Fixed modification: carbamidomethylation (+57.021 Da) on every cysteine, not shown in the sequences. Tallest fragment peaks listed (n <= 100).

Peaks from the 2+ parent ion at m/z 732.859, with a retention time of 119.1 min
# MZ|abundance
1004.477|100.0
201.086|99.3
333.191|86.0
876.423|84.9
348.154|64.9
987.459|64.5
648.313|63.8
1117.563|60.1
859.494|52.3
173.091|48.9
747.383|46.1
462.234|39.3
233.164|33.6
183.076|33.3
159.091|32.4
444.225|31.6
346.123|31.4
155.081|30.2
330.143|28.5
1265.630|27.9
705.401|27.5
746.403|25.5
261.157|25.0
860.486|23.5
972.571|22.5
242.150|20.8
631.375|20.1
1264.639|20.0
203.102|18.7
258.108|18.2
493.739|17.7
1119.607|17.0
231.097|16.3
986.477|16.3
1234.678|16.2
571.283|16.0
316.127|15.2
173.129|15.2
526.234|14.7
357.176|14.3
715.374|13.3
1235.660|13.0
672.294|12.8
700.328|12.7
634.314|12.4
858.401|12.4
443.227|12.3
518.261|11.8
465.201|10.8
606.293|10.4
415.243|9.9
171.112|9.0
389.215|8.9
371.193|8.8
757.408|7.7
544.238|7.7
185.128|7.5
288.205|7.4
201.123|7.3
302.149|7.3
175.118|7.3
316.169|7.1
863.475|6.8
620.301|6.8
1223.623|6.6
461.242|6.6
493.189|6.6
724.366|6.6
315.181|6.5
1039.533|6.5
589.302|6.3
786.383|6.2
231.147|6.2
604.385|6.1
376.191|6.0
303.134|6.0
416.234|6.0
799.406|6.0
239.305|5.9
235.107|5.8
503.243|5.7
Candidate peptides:
1) EAFLQEVWEWK: 99%
Molecular formula: C71H97N15O19; Theoretical neutral mass: 1463.7085 Da; Cleavages seen: 8 of 10; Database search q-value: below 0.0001; Measured neutral mass: 1463.703 Da; Order not fixed by the main ion series: E1-A2, W10-K11
Peak annotations: 333.191 [y(2)]; 462.234 [y(3)]; 648.313 [y(4)]; 747.383 [y(5)]; 876.423 [y(6)]; 1004.477 [y(7)]; 1117.563 [y(8)]; 1264.639 [y(9)]; 201.086 [b(2)]; 348.154 [b(3)]; 461.242 [b(4)]; 589.302 [b(5)]; 315.181 [y(2)-H2O]; 316.169 [y(2)-NH3]; 444.225 [y(3)-H2O]; 858.401 [y(6)-H2O]; 987.459 [y(7)-NH3]; 493.739 [y(7)-H2O^2]; 183.076 [b(2)-H2O]; 330.143 [b(3)-H2O]; 443.227 [b(4)-H2O]; 571.283 [b(5)-H2O]; 700.328 [b(6)-H2O]; 799.406 [b(7)-H2O]; 173.091 [a(2)]; 233.164 [internal-FL-CO]; 242.150 [internal-LQ]; 258.108 [internal-QE]; 261.157 [internal-FL]; 316.127 [internal-WE]; 357.176 [internal-QEV]; 371.193 [internal-LQE]; 389.215 [internal-FLQ]; 518.261 [internal-FLQE]; 544.238 [internal-EVWE]; 159.091 [imm W]

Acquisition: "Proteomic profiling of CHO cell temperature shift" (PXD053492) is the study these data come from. The sample is from Cricetulus griseus. Sample details: strain: CHO-K1 (monoclonal antibody producing); material: cells; medium: SFM-II; treatment: temperature shift to 31 °C. Digestion: trypsin. Measured on Orbitrap Eclipse (HCD).